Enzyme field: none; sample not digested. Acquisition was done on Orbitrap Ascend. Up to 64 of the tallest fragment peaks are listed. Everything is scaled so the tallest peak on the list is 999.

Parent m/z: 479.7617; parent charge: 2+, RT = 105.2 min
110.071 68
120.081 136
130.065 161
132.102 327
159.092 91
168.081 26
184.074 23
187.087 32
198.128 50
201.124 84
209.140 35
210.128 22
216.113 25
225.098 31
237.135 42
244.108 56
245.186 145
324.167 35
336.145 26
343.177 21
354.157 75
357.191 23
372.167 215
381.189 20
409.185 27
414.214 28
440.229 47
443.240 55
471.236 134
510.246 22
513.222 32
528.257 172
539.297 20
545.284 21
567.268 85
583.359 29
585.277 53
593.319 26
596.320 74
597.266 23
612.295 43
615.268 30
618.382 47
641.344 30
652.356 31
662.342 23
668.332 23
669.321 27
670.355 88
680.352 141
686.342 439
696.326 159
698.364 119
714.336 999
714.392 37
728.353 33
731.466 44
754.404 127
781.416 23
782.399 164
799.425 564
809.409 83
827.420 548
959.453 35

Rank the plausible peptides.
1. FSHVGWLL - 99%

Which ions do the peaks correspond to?
714.34 (b6); 799.43 (a7); 827.42 (b7); 686.34 (a6); 132.10 (y1); 372.17 (b3); 528.26 (b5); 696.33 (b6-H2O); 245.19 (y2); 120.08 (imm(F)); 471.24 (b4); 159.09 (imm(W)); 809.41 (b7-H2O); 354.16 (b3-H2O); 110.07 (imm(H)); 244.11 (int GW); 443.24 (a4); 237.14 (int HV); 209.14 (int HV-CO); 324.17 (int SHV); 225.10 (int SH); 414.21 (b7++); 216.11 (int GW-CO); 357.19 (int GWL); 510.25 (b5-H2O); 343.18 (int VGW); 381.19 (int SHVG)

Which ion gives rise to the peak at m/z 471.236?
m/z 471.236, ion b4, the first 4 residues (FSHV), charge 1+.

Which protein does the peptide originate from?
Stearoyl-CoA desaturase (SCD, O00767), residues 179 to 186.

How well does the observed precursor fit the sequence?
The deviation from the calculated m/z of 479.7609 is +1.7 ppm.

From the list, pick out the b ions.
b3, b4, b5, b6 and b7.